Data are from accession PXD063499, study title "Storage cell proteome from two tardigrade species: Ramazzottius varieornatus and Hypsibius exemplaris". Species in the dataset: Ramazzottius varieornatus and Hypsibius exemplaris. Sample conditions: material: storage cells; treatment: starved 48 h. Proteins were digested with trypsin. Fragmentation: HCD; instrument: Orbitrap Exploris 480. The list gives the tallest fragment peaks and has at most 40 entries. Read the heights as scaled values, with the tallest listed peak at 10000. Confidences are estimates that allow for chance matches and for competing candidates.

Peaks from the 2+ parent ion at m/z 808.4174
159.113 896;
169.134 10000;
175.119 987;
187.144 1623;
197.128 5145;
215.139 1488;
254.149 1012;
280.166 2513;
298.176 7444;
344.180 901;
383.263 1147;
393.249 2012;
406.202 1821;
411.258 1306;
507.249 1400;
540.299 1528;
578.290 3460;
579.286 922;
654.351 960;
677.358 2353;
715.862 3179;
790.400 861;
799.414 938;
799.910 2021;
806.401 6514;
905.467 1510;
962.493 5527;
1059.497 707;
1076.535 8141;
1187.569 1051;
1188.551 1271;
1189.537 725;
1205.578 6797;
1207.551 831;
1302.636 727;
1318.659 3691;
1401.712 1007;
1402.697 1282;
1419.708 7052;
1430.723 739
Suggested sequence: PVTLENGVEVATGSSR
Probability correct: 0.99
PTMs: none
Elemental formula: C67H114N20O26
Theoretical neutral mass: 1614.8213 Da
Matched intensity: 88%
Cleavages seen: 12 of 15
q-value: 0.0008
Protein match: Vitellogenin (RvY_01318-1, A0A1D1UN12)
Location: 1635-1650
Species: Ramazzottius varieornatus
Specificity: one end was not made by the enzyme
Order not fixed by the main ion series: P1-V2, G13-S15
Fragment annotation:
a2 169.134
y1 175.119
int TL-CO 187.144
b2 197.128
int TL 215.139
b3-H2O 280.166
b3 298.176
int TLE 344.180
a4 383.263
b4-H2O 393.249
y4 406.202
b4 411.258
y5 507.249
b5 540.299
y6 578.290
b6 654.351
y7 677.358
prec-H2O^2+ 799.414
prec-NH3^2+ 799.910
y8 806.401
y9 905.467
y10 962.493
y11-NH3 1059.497
y11 1076.535
y12-H2O 1187.569
y12-NH3 1188.551
y12 1205.578
y13 1318.659
y14 1419.708